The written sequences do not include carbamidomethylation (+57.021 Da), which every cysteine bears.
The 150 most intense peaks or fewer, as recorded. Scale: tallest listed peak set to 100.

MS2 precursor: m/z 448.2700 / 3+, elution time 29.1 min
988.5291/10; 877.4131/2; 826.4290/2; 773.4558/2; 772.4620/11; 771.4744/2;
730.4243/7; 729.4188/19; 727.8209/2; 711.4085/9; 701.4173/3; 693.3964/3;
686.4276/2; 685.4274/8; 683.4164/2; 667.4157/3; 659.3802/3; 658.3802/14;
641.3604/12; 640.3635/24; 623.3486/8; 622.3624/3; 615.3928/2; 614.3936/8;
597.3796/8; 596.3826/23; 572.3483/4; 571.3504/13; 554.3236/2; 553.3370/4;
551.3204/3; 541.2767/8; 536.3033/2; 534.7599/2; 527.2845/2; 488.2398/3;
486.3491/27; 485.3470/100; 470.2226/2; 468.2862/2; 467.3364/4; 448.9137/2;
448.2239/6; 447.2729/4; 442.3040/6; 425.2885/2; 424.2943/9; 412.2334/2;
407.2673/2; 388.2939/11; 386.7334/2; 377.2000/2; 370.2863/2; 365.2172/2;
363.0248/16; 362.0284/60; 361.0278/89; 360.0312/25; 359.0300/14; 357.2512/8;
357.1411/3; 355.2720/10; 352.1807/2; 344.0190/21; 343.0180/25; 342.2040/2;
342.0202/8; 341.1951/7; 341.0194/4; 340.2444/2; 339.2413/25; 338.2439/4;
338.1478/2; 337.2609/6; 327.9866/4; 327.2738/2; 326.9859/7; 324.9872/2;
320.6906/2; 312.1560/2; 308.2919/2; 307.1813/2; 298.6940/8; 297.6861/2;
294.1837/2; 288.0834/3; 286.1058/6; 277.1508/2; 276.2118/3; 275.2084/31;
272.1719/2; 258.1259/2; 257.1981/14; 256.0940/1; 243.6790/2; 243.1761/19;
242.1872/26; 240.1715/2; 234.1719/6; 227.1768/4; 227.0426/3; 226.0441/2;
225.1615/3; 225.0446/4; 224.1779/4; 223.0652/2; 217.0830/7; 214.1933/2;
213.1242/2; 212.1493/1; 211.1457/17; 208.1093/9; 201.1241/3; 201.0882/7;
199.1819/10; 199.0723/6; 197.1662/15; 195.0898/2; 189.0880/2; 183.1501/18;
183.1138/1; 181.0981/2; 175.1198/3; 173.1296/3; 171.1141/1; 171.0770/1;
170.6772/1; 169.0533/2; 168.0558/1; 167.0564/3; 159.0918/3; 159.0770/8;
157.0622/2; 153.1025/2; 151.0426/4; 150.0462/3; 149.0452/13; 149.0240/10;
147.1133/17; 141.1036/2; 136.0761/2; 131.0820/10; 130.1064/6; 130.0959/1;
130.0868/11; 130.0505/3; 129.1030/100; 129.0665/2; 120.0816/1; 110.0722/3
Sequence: KLLSESAQ[+0.9840]PLKK, near certain
Mods: deamidation on Q8
Calculated mass: 1341.7868 Da
Intensity explained: 47%
Protein: Thioredoxin-related transmembrane protein 1 (TMX1, Q9H3N1)
Precursor neutral mass: 1341.788 Da
Order not fixed by the main ion series: K1-L2
Ion assignments: y1-H2O+ (129.1030), y1-NH3+ (130.0868), y1+ (147.1133), a2+ (214.1933), b2-H2O+ (224.1779), b2-NH3+ (225.1615), b2+ (242.1872), y4++ (243.1761), y4++ M+1 (243.6790), y2-H2O+ (257.1981), y2+ (275.2084), y2+ M+1 (276.2118), b6-H2O++ (320.6906), a3+ (327.2738), b3-H2O+ (337.2609), b3-NH3+ (338.2439), internal PLK (339.2413), internal PLK M+1 (340.2444), b3+ (355.2720), y7++ (386.7334), y3+ (388.2939), b4-H2O+ (424.2943), b4+ (442.3040), y4-H2O+ (467.3364), internal Q[+0.9840]PLK (468.2862), y4+ (485.3470), y4+ M+1 (486.3491), b5-H2O+ (553.3370), b5-NH3+ (554.3236), b5+ (571.3504), b5+ M+1 (572.3483), y5+ (614.3936), y5+ M+1 (615.3928), b6-H2O+ (640.3635), b6+ (658.3802), b6+ M+1 (659.3802), y6+ (685.4274), y6+ M+1 (686.4276), a7+ (701.4173), b7-H2O+ (711.4085), b7+ (729.4188), b7+ M+1 (730.4243), y7+ (772.4620), y9+ (988.5291)

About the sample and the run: Sample: Homo sapiens. Enzymatic digestion was performed using trypsin. MS2 fragmentation method: HCD.